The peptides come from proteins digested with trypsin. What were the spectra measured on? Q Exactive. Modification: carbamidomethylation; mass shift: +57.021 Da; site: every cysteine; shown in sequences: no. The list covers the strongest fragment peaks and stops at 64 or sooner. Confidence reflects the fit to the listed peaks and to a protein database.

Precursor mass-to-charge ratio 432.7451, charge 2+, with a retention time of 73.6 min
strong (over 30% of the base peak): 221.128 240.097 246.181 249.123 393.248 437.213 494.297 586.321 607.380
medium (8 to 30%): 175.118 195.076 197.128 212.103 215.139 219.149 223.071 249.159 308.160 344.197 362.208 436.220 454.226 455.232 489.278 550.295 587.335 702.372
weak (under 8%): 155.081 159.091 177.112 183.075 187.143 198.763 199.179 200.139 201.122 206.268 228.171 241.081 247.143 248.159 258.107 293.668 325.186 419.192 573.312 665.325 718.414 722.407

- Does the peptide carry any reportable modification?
  Negative.

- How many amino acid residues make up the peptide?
  Number of residues: 7.

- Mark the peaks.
  187.143 is internal IT-CO, 197.128 is internal IT-H2O, 215.139 is internal IT, 219.149 is internal FV-CO, 221.128 is internal TF-CO, 228.171 is y2-H2O, 240.097 is b2-H2O, 241.081 is b2-NH3, 246.181 is y2, 247.143 is internal FV, 249.123 is internal TF, 258.107 is b2, 344.197 is internal ITF-H2O, 362.208 is internal ITF, 393.248 is y3, 454.226 is b4-H2O, 494.297 is y4, 607.380 is y5, 718.414 is y6-NH3

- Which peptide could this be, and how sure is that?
  EQITFVK - 0.98